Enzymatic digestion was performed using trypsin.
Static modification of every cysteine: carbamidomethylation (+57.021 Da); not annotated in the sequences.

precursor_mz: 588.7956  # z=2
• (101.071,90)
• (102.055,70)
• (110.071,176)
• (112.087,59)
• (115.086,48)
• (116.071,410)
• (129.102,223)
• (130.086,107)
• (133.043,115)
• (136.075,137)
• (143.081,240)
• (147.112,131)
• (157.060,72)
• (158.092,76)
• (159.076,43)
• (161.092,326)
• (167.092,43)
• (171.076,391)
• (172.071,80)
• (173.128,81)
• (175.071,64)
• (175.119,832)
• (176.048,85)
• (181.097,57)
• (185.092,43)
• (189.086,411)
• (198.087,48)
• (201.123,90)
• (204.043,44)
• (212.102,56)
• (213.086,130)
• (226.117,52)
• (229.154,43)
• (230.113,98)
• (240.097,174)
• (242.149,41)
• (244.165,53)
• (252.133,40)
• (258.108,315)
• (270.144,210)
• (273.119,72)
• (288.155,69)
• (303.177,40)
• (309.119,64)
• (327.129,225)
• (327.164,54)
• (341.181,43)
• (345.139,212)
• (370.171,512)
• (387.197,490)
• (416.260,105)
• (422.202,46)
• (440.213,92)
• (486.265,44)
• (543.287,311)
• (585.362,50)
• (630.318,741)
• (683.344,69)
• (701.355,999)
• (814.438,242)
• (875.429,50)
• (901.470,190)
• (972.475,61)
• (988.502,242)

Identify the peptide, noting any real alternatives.
STSSLASGVPDR (99%)

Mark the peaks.
175.12 y1, 387.20 y3, 486.27 y4, 543.29 y5, 630.32 y6, 701.36 y7, 814.44 y8, 901.47 y9, 988.50 y10, 189.09 b2, 158.09 y1-NH3, 273.12 y2-NH3, 370.17 y3-NH3, 683.34 y7-H2O, 171.08 b2-H2O, 258.11 b3-H2O, 345.14 b4-H2O, 161.09 a2, 157.06 SS-H2O internal, 159.08 AS internal, 173.13 SL-CO internal, 175.07 SS internal, 185.09 PD-CO internal, 201.12 SL internal, 213.09 PD internal, 270.14 SSL-H2O internal, 288.16 SSL internal, 341.18 SGVP internal, 112.09 imm R-NH3

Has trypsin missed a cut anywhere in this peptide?
No missed sites.